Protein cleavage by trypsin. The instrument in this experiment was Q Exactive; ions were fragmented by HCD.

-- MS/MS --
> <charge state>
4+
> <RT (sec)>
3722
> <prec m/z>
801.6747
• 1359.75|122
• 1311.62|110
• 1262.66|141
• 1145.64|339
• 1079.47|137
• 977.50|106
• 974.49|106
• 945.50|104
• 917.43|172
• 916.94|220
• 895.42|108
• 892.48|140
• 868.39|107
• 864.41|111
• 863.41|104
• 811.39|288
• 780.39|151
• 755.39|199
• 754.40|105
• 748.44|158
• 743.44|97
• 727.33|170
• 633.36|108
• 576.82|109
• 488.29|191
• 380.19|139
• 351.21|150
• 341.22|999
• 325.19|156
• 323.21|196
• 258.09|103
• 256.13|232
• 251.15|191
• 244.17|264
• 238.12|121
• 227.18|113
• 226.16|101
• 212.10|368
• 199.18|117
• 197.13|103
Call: GPTIKPC[+57.0215]PPC[+57.0215]K[+57.0215]C[+57.0215]PAPNLLGGPSVFIFPPK 35%
Precursor neutral mass: 3202.670 Da
Peak labels: {"341.22": "y3", "212.10": "int(PN)", "1145.64": "y11", "811.39": "b14++", "244.17": "y2", "256.13": "b3", "916.94": "b16++", "323.21": "y3-H2O", "488.29": "y4", "727.33": "b12++", "748.44": "y6", "325.19": "int(PNL)", "351.21": "b4-H2O", "380.19": "int(PAPN)", "238.12": "b3-H2O", "199.18": "int(LL-CO)", "227.18": "int(LL)", "754.40": "b7", "258.09": "int(PC[+57.0215])", "226.16": "y2-H2O", "743.44": "y14++"}